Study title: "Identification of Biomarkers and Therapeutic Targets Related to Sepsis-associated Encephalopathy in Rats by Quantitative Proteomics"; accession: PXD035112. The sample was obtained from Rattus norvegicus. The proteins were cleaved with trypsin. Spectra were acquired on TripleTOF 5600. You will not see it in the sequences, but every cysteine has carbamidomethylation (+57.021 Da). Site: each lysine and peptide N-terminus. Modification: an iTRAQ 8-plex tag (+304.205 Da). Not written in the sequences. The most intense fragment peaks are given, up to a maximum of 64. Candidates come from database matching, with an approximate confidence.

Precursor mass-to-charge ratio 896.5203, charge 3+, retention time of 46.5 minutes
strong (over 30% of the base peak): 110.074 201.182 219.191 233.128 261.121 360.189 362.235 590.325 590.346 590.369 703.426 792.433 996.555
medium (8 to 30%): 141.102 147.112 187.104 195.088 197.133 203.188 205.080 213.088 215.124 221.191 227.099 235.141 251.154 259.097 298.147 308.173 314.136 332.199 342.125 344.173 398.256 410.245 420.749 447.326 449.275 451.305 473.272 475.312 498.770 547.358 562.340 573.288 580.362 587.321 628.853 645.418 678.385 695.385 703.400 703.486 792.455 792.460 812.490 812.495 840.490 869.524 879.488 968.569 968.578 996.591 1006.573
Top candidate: GIDIHGVPYVINVTLPDEK (prob. 0.99)
Cleavages seen: 12 of 18
Taxon: Rattus norvegicus
Measured neutral mass: 2686.539 Da
Explained peaks: 580.362 (y2) | 695.385 (y3) | 792.433 (y4) | 1006.573 (y6) | 362.235 (b1) | 475.312 (b2) | 590.346 (b3) | 703.426 (b4) | 840.490 (b5) | 420.749 (b5++) | 996.591 (b7) | 628.853 (b9++) | 678.385 (b10++) | 879.488 (b6-H2O) | 447.326 (a2) | 812.495 (a5) | 968.578 (a7) | 308.173 (int(IHG)) | 587.321 (int(PYVIN)) | 110.074 (imm. H)